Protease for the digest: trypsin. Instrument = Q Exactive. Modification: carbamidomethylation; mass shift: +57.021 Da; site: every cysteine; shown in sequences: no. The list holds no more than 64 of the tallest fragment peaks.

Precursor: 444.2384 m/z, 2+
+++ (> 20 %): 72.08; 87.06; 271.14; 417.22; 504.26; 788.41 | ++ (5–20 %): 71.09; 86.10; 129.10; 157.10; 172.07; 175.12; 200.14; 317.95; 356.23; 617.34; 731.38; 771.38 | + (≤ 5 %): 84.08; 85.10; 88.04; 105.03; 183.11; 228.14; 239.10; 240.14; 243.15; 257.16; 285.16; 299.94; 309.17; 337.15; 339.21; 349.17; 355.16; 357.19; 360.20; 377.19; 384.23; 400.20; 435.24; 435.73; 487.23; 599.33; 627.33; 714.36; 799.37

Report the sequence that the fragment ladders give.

The uncharged mass of the precursor at m/z 444.2384 (2+) is 886.462 Da.

For the y series, read from the C-terminus and start from water plus a proton (19.018):
y1 175.12: +156.10 = R
y3 360.20: +185.08 = possibly A + N, or G + Q
y4 417.22: +57.02 = G
y5 504.26: +87.04 = S
y6 617.34: +113.08 = L/I
y7 731.38: +114.04 = N
y8 788.41: +57.03 = G
Subtract the last y ion from the whole peptide (MH+): 99.06 = V

Stepping through the b ions from the N-terminus, beginning from a proton (1.007):
b(n) 157.10: +156.09 = possibly R, or G + V
b(n) 271.14: +114.04 = N
b(n) 384.23: +113.09 = L/I

So far the sequence reads VGNLSG<185.08>R, with masses in place of the unread parts. Leu and Ile weigh the same, so both are written L.

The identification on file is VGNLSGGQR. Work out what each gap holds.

185.08 Da is GQ, whose residues add up to 185.080.
Whole peptide: calculated 886.462 Da, measured 886.462.

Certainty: secure, 99%
Matched peaks:
- 72.08: immonium V
- 504.26: y5
- 271.14: b3
- 417.22: y4
- 788.41: y8
- 87.06: immonium N
- 617.34: y6
- 157.10: b2
- 200.14: internal-NL-CO
- 771.38: y8-NH3
- 731.38: y7
- 175.12: y1
- 356.23: a4
- 129.10: a2
- 86.10: immonium L/I
- 172.07: internal-GN
- 228.14: internal-NL
- 714.36: y7-NH3
- 360.20: y3
- 243.15: a3
- 435.73: prec-NH3 2+
- 384.23: b4
- 285.16: internal-GNL
- 487.23: y5-NH3
- 400.20: y4-NH3
- 599.33: y6-H2O
- 435.24: prec-H2O 2+
- 309.17: y6 2+
- 357.19: y7-H2O 2+